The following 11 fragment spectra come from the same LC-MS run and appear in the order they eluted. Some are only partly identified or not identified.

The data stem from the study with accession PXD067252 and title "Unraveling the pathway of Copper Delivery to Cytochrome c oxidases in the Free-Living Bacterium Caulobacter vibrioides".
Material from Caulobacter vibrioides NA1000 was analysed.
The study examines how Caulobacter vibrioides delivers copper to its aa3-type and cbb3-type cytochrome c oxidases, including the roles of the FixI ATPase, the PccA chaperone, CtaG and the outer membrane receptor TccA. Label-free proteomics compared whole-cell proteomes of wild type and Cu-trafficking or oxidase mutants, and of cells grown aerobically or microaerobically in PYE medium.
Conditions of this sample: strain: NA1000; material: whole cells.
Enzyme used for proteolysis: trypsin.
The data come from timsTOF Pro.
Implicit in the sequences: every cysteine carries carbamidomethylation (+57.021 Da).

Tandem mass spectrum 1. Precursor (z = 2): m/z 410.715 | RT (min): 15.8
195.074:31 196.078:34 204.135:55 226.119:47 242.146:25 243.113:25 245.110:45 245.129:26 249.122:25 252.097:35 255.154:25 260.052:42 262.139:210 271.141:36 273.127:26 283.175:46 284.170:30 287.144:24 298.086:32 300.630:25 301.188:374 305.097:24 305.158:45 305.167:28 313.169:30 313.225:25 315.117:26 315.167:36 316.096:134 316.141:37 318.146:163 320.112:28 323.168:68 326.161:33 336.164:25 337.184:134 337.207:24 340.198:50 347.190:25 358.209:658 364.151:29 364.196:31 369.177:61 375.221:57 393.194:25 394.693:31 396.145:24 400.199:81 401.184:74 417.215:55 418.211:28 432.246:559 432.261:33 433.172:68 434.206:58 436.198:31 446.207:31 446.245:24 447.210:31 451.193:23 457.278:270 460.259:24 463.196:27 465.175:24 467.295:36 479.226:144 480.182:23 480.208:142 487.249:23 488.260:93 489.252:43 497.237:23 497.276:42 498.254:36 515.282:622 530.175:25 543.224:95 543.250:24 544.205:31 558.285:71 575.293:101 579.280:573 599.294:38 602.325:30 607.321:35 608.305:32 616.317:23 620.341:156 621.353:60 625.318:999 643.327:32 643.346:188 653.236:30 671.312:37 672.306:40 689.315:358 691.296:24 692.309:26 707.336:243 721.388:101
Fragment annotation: 204.14 y2 | 283.18 y3-H2O | 301.19 y3 | 340.20 y4-H2O | 358.21 y4 | 364.15 b3 | 457.28 y5 | 620.34 y6
Plausible peptides:
1. EAYVGPGK - moderate
Measured neutral mass: 819.415 Da

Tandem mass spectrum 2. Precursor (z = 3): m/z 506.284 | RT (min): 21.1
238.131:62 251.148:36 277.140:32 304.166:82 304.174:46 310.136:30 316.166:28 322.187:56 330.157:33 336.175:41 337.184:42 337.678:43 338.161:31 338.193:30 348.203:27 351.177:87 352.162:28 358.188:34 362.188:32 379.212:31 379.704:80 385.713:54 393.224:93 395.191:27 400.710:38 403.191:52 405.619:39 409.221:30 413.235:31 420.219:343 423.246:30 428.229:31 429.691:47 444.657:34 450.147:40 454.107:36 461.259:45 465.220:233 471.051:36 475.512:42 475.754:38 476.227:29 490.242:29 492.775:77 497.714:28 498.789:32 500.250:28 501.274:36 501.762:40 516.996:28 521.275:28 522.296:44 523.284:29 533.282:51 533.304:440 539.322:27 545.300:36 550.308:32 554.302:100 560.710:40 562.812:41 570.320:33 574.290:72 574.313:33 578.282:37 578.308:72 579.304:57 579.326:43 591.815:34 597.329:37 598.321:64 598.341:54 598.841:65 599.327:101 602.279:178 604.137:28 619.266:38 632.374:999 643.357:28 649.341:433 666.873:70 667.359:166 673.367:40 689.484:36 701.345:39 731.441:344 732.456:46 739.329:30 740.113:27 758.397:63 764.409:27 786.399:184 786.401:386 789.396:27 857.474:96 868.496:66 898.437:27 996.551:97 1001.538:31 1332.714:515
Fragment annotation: 251.15 int LH | 304.17 b3-H2O | 316.17 y3-NH3 | 322.19 b3 | 393.22 b4 | 403.19 y4-NH3 | 420.22 y4 | 492.78 b10 2+ | 498.79 y10 2+ | 521.28 b5 | 533.30 y5 | 550.31 a6 | 554.30 y11-NH3 2+ | 562.81 y11 2+ | 578.31 b6 | 598.32 y12 2+ | 632.37 y6 | 649.34 b7 | 731.44 y7 | 786.40 b8 | 868.50 y8 | 996.55 y10 | 1332.71 y13
Plausible peptides:
1. ALHAQGAHVVLSGTR - very high
Monoisotopic mass: 1515.8270 Da
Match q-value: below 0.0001
Measured neutral mass: 1515.830 Da

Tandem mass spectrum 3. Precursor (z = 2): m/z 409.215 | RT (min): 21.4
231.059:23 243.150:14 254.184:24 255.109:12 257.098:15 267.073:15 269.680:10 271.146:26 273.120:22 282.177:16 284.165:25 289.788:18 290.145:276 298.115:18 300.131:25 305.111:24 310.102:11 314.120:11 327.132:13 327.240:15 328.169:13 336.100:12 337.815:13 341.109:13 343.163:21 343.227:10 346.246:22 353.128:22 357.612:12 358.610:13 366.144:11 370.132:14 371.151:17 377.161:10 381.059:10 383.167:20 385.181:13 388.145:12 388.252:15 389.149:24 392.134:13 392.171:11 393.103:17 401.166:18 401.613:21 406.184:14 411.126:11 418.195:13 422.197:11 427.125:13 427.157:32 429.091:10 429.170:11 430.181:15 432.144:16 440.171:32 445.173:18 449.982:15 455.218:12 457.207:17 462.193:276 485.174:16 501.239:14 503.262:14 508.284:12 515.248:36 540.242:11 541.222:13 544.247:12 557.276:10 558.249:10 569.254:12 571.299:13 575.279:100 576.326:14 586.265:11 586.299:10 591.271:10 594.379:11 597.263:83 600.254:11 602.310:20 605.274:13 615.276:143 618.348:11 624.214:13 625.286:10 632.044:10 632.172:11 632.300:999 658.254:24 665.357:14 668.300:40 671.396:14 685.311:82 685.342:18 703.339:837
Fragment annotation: none
Plausible peptides: unidentified
Measured neutral mass: 816.415 Da

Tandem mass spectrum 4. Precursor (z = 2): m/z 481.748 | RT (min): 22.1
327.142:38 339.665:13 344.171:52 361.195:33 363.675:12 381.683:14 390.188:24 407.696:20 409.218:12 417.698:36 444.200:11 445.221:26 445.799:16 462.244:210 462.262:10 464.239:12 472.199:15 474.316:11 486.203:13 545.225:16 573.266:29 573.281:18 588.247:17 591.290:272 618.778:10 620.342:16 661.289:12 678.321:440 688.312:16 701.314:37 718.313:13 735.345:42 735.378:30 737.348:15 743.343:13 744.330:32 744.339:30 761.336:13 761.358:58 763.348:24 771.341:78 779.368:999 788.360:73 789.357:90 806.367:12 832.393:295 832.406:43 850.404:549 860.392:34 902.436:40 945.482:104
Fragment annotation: none
Plausible peptides: not identified
Measured neutral mass: 961.481 Da
Some peaks fit a peptide that may have been co-isolated: IATSETWR, 2+, precursor 482.25. Ions: 462.24 y3 | 591.29 y4 | 678.32 y5 | 779.37 y6 | 850.40 y7

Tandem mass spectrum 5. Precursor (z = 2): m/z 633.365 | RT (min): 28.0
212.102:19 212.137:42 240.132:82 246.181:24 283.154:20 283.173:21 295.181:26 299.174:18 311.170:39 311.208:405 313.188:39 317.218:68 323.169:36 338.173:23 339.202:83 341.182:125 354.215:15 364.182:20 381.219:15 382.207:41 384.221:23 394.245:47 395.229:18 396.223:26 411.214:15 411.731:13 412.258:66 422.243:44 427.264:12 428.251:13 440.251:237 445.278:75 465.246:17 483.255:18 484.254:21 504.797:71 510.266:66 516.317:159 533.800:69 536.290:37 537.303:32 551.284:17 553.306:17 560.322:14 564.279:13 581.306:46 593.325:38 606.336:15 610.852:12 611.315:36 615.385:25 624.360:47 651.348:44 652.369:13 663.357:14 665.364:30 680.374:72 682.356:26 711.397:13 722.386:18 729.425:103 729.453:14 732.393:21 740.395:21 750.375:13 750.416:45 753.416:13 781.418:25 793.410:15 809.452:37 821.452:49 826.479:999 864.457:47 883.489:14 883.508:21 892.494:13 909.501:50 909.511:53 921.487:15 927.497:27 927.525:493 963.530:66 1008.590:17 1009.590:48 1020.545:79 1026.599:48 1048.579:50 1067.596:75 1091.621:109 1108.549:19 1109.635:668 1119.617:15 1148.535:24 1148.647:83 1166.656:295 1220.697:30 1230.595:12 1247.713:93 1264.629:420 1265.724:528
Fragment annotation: none
Plausible peptides: none found
Measured neutral mass: 1264.715 Da

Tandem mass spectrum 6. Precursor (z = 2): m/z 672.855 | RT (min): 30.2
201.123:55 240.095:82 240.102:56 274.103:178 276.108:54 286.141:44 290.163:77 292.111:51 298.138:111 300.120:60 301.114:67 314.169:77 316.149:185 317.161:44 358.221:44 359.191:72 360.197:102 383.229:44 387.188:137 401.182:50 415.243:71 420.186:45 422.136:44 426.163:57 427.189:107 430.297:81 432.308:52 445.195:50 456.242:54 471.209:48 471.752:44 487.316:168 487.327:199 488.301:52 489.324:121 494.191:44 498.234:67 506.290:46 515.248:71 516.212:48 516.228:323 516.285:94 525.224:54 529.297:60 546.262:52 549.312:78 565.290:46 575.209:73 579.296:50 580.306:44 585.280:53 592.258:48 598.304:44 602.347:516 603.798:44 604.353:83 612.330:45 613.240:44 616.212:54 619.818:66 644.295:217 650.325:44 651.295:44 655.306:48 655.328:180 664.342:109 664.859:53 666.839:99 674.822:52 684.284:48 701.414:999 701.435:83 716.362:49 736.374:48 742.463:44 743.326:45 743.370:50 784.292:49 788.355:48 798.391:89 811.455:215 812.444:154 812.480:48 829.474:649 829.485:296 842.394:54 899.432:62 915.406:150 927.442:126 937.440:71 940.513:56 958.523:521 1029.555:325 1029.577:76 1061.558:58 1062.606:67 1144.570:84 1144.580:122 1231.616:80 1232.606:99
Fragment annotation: none
Plausible peptides: no confident match
Measured neutral mass: 1343.695 Da

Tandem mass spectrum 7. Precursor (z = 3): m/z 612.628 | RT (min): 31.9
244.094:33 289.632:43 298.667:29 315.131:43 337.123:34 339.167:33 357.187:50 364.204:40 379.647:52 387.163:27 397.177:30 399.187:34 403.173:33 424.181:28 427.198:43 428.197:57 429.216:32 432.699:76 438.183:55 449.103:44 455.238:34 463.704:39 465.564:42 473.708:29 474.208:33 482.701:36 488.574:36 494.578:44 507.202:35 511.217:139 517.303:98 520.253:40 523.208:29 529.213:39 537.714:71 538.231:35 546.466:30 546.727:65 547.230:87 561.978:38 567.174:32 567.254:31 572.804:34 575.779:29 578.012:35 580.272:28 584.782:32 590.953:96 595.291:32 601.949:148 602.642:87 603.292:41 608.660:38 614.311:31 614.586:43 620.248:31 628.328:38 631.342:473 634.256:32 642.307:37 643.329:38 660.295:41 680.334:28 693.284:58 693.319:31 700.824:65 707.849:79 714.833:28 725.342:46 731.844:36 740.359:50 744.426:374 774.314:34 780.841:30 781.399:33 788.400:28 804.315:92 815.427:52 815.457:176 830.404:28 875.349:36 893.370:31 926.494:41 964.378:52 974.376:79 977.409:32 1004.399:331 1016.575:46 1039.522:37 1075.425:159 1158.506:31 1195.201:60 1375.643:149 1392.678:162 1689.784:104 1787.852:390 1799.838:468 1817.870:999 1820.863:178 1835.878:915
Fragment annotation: none
Plausible peptides: unknown
Measured neutral mass: 1834.862 Da

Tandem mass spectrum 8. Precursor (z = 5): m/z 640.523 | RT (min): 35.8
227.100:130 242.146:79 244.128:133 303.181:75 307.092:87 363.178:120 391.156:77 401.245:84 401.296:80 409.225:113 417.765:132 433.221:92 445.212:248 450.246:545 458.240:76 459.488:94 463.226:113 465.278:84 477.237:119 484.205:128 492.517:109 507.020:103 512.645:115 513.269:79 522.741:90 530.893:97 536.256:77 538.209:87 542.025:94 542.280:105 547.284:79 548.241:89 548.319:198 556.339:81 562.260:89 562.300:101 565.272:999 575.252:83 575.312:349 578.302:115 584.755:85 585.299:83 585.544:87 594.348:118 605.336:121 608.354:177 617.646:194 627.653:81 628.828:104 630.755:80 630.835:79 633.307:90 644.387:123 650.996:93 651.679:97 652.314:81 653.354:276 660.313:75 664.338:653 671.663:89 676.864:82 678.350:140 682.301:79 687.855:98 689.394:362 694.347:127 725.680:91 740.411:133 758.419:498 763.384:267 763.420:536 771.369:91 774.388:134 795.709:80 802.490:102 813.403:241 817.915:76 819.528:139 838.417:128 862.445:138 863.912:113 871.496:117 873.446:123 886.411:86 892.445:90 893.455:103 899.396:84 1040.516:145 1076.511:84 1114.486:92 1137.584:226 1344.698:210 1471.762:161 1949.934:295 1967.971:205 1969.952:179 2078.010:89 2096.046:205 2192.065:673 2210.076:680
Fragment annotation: none
Plausible peptides: not identified
Measured neutral mass: 3197.579 Da

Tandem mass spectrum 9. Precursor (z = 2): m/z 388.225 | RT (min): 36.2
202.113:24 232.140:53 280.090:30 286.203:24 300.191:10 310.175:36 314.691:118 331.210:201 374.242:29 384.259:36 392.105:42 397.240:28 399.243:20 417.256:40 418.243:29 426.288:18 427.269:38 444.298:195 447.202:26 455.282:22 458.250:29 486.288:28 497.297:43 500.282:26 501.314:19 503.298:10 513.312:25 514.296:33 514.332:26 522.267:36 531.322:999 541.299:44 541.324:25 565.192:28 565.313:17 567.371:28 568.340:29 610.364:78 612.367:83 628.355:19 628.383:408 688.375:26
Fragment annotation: 232.14 y2 | 300.19 int IVS | 314.69 y6 2+ | 418.24 y4 | 513.31 y5-H2O | 514.30 y5-NH3 | 531.32 y5 | 610.36 y6-H2O | 628.38 y6
Plausible peptides:
1. FPIVSGR - low
2. LMSLVGR - very low
Different peptides fit this precursor.
Measured neutral mass: 774.435 Da

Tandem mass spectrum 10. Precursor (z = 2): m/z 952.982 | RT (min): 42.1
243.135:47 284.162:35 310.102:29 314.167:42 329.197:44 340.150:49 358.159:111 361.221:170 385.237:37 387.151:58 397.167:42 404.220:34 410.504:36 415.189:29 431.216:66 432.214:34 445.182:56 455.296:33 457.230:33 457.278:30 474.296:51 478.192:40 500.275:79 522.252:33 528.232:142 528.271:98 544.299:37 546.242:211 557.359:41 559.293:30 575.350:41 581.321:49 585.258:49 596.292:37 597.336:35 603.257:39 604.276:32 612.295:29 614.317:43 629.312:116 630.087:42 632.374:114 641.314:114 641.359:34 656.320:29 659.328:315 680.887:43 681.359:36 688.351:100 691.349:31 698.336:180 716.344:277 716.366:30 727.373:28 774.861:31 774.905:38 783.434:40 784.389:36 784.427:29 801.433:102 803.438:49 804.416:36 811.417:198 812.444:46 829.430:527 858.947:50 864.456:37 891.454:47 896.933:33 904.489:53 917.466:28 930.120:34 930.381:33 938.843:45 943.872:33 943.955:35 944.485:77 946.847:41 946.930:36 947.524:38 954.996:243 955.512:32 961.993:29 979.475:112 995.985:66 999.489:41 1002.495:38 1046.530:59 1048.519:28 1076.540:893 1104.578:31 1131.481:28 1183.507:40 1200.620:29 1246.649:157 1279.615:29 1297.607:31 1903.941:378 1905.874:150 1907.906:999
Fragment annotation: none
Plausible peptides: no reliable match
Measured neutral mass: 1903.949 Da

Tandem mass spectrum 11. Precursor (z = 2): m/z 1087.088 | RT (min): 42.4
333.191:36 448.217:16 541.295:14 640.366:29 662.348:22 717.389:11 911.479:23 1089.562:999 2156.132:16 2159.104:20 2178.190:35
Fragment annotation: none
Plausible peptides: none found
Measured neutral mass: 2172.161 Da